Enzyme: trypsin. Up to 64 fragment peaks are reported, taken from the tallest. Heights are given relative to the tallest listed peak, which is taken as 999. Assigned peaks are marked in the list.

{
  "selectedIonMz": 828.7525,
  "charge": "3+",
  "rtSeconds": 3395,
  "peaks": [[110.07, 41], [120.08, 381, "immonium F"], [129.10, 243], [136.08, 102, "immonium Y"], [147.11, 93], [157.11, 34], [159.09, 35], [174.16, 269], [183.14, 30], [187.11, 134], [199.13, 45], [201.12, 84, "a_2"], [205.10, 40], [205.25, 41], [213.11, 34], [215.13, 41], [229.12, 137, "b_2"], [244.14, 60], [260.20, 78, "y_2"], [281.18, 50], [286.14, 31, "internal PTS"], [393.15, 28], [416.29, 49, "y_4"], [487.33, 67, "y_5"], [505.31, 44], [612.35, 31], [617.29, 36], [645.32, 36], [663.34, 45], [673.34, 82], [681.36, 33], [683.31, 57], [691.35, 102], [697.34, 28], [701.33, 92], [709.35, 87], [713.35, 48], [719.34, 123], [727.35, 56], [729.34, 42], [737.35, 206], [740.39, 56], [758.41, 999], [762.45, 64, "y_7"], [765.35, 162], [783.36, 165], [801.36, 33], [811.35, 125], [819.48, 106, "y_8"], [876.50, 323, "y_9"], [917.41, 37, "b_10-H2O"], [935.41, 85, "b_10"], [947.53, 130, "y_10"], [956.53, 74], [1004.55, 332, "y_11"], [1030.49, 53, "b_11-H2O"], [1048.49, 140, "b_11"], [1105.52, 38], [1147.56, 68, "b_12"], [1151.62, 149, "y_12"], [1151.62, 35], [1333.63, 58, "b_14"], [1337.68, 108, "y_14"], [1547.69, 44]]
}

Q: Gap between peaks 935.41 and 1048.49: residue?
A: The separation is 113.08, consistent with leucine or isoleucine (L/I) at residue mass 113.08.

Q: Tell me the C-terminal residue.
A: K = lysine.

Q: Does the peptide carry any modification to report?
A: Modifications to report: none.

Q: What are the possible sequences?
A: VEYGSGPTSGLVGEFGAGGFQAGVIK (confident)

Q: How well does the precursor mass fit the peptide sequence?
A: The calculated value is m/z 828.7517, and the resulting error is +1.0 ppm.